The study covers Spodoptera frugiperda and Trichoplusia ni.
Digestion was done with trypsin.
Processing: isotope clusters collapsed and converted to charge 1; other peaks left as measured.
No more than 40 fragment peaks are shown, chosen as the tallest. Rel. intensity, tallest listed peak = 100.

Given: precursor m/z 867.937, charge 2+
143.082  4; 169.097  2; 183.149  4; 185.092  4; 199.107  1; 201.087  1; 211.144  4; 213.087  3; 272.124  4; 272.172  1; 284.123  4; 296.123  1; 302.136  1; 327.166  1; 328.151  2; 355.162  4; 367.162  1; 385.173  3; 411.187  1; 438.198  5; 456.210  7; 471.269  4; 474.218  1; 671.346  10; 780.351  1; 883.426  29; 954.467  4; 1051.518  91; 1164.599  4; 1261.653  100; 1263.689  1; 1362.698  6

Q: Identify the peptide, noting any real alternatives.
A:
1. AAETTPLPAPDAEAGAPR | 0.99

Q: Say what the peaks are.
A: 143.082 is b2, 169.097 is PA internal, 183.149 is PL-CO internal, 185.092 is PD-CO internal, 199.107 is TP internal, 201.087 is AE internal, 211.144 is PL internal, 213.087 is PD internal, 272.124 is b3, 272.172 is y2, 284.123 is APD internal, 302.136 is AET internal, 355.162 is b4-H2O, 456.210 is b5-H2O, 471.269 is y5, 474.218 is b5, 671.346 is y7, 883.426 is y9, 954.467 is y10, 1051.518 is y11, 1164.599 is y12, 1261.653 is y13, 1362.698 is y14